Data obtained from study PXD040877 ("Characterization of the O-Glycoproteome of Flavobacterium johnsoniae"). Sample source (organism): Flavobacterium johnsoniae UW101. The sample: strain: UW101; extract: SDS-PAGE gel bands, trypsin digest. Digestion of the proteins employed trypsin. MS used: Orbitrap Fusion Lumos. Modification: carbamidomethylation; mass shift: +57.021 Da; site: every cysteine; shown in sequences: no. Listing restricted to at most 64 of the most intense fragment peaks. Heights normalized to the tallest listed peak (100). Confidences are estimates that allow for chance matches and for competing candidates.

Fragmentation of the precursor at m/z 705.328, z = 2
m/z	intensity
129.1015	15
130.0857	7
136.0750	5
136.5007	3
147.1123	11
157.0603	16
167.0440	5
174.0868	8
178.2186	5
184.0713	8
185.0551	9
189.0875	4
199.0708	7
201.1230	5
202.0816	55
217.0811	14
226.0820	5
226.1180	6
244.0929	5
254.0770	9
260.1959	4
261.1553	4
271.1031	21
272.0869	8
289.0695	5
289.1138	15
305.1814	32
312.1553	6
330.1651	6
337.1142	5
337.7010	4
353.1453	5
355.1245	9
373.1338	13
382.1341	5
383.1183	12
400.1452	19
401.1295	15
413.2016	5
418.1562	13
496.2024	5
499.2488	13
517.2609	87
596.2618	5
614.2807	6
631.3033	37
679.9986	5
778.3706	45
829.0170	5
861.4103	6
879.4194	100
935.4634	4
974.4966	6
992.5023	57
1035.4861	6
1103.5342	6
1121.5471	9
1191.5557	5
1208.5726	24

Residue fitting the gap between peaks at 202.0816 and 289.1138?
Observed difference: 87.0322. Matching residue: serine (S). Residue mass: 87.0320.

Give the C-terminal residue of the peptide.
K, lysine.

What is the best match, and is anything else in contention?
SNSELTFNPDGTK
Confidence in the match: high

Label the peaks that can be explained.
y8: 879.4194
y5: 517.2609
y9: 992.5023
b2: 202.0816
y7: 778.3706
y6: 631.3033
y3: 305.1814
y11: 1208.5726
b3-H2O: 271.1031
b4-H2O: 400.1452
b3: 289.1138
b4-NH3: 401.1295
y1-H2O: 129.1015
internal SE: 217.0811
y5-H2O: 499.2488
b4: 418.1562
y1: 147.1123
y10: 1121.5471
b2-NH3: 185.0551
b2-H2O: 184.0713
b3-NH3: 272.0869
a2: 174.0868
y1-NH3: 130.0857
internal SE-H2O: 199.0708
internal SEL-H2O: 312.1553
y9-H2O: 974.4966
y10-H2O: 1103.5342
internal SEL: 330.1651
b6-H2O: 614.2807
y8-H2O: 861.4103
y11-NH3: 1191.5557
internal SE-CO: 189.0875

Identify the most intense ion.
The peak at m/z 879.4194 belongs to y8, i.e. the last 8 residues (TFNPDGTK), charge 1+.

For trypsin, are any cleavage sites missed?
Missed sites: 0.

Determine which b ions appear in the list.
b2, b3 and b4.

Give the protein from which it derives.
Membrane protein YfhO (Fjoh_2424, A5FH64), residues 253 to 265.